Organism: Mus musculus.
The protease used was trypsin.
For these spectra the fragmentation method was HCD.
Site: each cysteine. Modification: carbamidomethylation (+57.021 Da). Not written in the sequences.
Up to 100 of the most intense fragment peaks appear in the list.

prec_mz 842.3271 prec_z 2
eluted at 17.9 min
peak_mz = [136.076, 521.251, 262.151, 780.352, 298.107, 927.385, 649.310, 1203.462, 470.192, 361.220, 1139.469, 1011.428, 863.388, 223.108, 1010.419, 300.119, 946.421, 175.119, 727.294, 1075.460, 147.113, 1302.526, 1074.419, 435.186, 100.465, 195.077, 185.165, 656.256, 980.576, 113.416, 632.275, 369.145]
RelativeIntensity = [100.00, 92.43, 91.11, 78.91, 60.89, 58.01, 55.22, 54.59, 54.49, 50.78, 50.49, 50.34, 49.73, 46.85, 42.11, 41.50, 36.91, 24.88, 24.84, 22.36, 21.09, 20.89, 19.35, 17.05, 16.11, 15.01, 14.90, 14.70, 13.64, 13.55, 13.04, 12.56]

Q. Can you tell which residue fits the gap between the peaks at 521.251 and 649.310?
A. The gap amounts to 128.059; the matching residue is glutamine (Q) at residue mass 128.059.

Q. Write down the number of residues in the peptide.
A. 13 residues.

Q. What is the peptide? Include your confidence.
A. ETSYEM[Oxidation]M[Oxidation]MQCVSR, 98%

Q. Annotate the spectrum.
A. 136.08 (imm. Y), 175.12 (y1), 262.15 (y2), 300.12 (b3-H2O), 361.22 (y3), 521.25 (y4), 649.31 (y5), 780.35 (y6), 863.39 (y7-CH4SO), 927.39 (y7), 1010.42 (y8-CH4SO), 1011.43 (y8-CH4SO M+1), 1074.42 (y8), 1139.47 (y9-CH4SO), 1203.46 (y9), 1302.53 (y10-CH4SO)

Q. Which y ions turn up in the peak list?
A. y1, y2, y3, y4, y5, y6, y7, y8 and y9.